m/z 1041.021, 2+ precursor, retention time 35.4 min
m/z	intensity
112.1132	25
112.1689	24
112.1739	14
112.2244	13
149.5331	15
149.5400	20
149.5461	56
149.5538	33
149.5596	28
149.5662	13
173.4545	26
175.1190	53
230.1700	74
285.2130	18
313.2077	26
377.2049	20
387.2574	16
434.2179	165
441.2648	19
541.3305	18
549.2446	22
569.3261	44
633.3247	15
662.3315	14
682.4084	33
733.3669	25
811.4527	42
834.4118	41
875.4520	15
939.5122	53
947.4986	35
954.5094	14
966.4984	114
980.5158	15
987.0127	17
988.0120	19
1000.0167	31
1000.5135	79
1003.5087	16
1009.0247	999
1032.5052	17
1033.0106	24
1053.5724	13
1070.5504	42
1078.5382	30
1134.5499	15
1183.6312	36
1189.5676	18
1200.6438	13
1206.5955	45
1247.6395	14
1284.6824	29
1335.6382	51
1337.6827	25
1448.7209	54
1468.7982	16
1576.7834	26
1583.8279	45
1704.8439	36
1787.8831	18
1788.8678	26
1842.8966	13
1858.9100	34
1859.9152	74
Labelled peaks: 175.1190 [y1 +R] | 434.2179 [y3 +QM] | 549.2446 [y4 +D] | 662.3315 [y5 +L] | 733.3669 [y6 +A] | 834.4118 [y7 +T] | 947.4986 [y8 +L] | 1078.5382 [y9 +M] | 1206.5955 [y10 +Q] | 1335.6382 [y11 +E] | 1448.7209 [y12 +L] | 1576.7834 [y13 +Q] | 1704.8439 [y14 +Q] | 377.2049 [b1 +[+229.1629]-M[+15.9949]] | 633.3247 [b3 +QQ] | 875.4520 [b5 +LE] | 1003.5087 [b6 +Q] | 1134.5499 [b7 +M] | 1247.6395 [b8 +L] | 1189.5676 [y10-NH3] | 441.2648 [b2-CH4SO] | 569.3261 [b3-CH4SO] | 682.4084 [b4-CH4SO] | 811.4527 [b5-CH4SO] | 939.5122 [b6-CH4SO] | 1070.5504 [b7-CH4SO] | 1183.6312 [b8-CH4SO] | 1284.6824 [b9-CH4SO] | 1468.7982 [b11-CH4SO] | 1583.8279 [b12-CH4SO] | 1009.0247 [parent-CH4SO(2+)] | 1032.5052 [parent-NH3(2+)] | 230.1700 [intact tag] | 1033.0106 [parent-NH3(2+) M+1]
Top hit: [+229.1629]-M[+15.9949]QQLEQMLTALDQMR (99%)
Chemical formula: C83[13C]4H150N23[15N]O28S3; Bonds covered: 13 of 14; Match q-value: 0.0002; Order not fixed by the main ion series: Q13-M14

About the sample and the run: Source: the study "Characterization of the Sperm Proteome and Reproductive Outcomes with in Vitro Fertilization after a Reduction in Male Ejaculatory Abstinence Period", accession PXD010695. Source species: Homo sapiens. Experimental condition: material: sperm from semen; clinical group: normal. Peptides were produced with trypsin as the protease. The peptide ions were fragmented by HCD; the mass spectrometer was Orbitrap Fusion.